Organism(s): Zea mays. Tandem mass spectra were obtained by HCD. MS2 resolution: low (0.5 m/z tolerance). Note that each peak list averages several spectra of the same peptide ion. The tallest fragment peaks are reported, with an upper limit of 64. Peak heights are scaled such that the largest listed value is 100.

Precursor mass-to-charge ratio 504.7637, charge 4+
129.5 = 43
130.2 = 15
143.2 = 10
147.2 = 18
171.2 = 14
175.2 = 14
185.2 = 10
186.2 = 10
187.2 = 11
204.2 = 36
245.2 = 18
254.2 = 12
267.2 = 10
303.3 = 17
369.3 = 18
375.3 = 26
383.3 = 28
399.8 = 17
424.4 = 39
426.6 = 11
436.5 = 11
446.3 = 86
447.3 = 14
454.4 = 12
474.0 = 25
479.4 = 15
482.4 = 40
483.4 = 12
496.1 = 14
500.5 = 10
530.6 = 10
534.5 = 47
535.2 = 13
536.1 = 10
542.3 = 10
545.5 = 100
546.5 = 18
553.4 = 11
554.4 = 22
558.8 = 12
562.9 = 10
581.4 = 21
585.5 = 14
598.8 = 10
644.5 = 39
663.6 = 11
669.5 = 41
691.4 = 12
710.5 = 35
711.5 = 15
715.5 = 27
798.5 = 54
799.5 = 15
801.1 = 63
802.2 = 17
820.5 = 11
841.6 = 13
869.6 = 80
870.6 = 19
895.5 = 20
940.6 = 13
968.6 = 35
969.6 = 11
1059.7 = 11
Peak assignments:
- y1 +K, 147.2
- y2 +G, 204.2
- y3 +V, 303.3
- y6 +C(+57.02)DI, 691.4
- y7 +E, 820.5
- y10^2 +VLH, 585.5
- y14^3, 545.5
- b2 +RP, 254.2
- b3 +E, 383.3
- b4 +V, 482.4
- b5 +V, 581.4
- b6 +E, 710.5
- b7^2 +H, 424.4
- b8^2 +V, 474.0
- b9 +L, 1059.7
- b9^2, 530.6
- b11^2 +HE, 663.6
- b13^2 +C(+57.02)D, 801.1
- b13^3, 534.5
- y2-17, 187.2
- a4, 454.4
- a5, 553.4
- y8^2 or y12^3, 479.4
- parent-18^4, 500.5
- b4 isotope, 483.4
- b6 isotope, 711.5
Top candidate: RPEVVEHVLHEC(+57.02)DIVGK
Match confidence: 0.99
Modifications: carbamidomethylation on C12
Molecular formula: C87H142N26O27S
Theoretical neutral mass: 2015.0258 Da
Bond coverage: 14 of 16